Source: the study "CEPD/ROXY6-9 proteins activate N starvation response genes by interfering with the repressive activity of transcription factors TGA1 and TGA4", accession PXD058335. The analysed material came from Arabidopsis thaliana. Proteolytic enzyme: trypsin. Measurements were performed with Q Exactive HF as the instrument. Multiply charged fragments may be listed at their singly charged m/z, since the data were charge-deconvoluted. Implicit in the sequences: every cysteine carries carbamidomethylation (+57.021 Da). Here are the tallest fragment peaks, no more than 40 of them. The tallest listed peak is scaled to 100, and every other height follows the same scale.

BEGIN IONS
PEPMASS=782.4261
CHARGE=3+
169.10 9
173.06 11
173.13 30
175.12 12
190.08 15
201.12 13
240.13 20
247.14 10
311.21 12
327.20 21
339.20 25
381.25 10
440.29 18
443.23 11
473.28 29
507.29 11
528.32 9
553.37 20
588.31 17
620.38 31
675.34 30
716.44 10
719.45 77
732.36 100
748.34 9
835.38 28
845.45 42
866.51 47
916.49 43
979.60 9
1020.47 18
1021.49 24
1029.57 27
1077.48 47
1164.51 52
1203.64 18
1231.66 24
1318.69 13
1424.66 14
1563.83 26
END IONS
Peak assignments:
m/z 175.12: y1
m/z 327.20: b3
m/z 440.29: b4
m/z 473.28: y4
m/z 553.37: b5
m/z 588.31: y5
m/z 675.34: y6
m/z 716.44: b6
m/z 732.36: y7
m/z 845.45: y8
m/z 916.49: y9
m/z 1029.57: y10
m/z 1203.64: b12
Leading candidate: VVQLLYTNSGAGILALGSN[+0.9840]GIQR
Confidence: near certain
Monoisotopic mass: 2344.2751 Da